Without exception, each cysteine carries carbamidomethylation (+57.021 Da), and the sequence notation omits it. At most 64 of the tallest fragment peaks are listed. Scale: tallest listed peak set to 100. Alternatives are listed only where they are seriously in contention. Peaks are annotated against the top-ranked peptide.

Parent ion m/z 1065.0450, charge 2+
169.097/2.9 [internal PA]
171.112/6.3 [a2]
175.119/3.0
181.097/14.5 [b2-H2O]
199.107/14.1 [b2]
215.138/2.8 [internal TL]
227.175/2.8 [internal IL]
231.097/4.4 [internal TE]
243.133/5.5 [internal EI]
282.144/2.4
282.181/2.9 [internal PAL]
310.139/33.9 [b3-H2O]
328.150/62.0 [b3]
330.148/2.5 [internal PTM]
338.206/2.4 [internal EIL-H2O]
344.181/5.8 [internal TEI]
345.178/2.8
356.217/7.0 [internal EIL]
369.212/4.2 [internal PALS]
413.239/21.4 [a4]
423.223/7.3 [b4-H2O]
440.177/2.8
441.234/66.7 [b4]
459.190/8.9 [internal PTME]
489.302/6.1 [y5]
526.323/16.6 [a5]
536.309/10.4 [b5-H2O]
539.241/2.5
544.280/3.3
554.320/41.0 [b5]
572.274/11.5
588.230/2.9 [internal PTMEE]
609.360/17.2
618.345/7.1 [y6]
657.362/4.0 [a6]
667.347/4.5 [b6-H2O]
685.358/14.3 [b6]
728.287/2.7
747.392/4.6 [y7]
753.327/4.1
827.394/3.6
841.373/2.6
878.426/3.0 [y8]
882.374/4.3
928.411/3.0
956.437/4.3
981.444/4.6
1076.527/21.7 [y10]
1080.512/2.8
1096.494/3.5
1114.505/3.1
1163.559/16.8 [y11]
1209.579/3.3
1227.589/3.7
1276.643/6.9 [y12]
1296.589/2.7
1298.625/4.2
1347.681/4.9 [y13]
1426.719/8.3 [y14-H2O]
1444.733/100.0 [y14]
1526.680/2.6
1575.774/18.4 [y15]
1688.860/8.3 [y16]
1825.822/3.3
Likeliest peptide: PTEILMPALSPTMEEGTLAK
Assignment confidence: firm
Elemental formula: C93H157N21O31S2 | Bond coverage: 13 of 19 | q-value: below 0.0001 | Organism: Ruegeria pomeroyi | Order not shown by the fragments: P1-T2, P11-T12, G16-K20
Another precursor seems to contribute: VGNEGVITVEENKGLETETDVVEGMQFDR/3 at m/z 1065.50, with 175.12 -> y1, 882.37 -> y7, 981.44 -> y8, 1080.51 -> y9, 1296.59 -> y11, 1526.68 -> y13, 1825.82 -> y16

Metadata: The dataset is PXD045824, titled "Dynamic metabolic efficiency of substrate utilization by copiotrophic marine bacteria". The study's record names Alteromonas macleodii and Ruegeria pomeroyi DSS-3. Experimental condition: strain: DSS-3; material: cells; medium: acetate. Digestion: trypsin. The peptides were measured on Orbitrap Fusion.